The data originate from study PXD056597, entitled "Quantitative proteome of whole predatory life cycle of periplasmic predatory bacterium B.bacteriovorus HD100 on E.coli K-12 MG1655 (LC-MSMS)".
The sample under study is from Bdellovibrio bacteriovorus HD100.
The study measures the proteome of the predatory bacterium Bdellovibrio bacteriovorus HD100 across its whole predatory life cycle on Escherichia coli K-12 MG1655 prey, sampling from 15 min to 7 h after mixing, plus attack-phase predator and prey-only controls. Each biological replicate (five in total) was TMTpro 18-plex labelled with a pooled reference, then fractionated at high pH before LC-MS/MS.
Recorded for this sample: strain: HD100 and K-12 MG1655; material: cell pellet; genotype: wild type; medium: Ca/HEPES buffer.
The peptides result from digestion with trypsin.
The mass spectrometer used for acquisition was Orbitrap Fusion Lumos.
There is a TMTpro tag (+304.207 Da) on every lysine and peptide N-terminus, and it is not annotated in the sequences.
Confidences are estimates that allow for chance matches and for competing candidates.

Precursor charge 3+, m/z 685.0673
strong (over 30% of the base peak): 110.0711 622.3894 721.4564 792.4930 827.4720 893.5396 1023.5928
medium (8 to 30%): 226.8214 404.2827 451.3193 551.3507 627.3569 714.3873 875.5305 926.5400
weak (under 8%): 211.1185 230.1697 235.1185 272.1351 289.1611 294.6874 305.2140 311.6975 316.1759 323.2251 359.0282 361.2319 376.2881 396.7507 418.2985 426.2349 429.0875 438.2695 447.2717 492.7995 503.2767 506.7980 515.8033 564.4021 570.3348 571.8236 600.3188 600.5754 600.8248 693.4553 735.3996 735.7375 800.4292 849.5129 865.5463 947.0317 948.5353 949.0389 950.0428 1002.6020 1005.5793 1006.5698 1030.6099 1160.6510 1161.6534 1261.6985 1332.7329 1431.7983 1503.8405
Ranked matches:
* VFAVATHPVLSGPAINR: very high
Modified residues: only the fixed ones
Elemental formula: C88[13C]7H154N24[15N]2O24
Calculated mass: 2052.1805 Da
Precursor mass error: -0.2 ppm
Bonds covered: 13 of 16
Observed mass: 2052.180 Da
Order taken from the database: P13-I15, N16-R17
Assigned peaks:
ion	m/z
y2	289.1611
y5	570.3348
y6	627.3569
y7	714.3873
y8	827.4720
y9	926.5400
y10	1023.5928
y11	1160.6510
y12	1261.6985
y13	1332.7329
y14	1431.7983
b1	404.2827
b2	551.3507
b3	622.3894
b4	721.4564
b5	792.4930
b6	893.5396
b7^2	515.8033
y2-NH3	272.1351
y10-H2O	1005.5793
y10-NH3	1006.5698
y11-H2O^2	571.8236
b6-H2O	875.5305
b7-H2O^2	506.7980
a1	376.2881
a6	865.5463
internal-HP	235.1185
internal-HPVL	447.2717
immonium H	110.0711
intact tag	305.2140
y11+i	1161.6534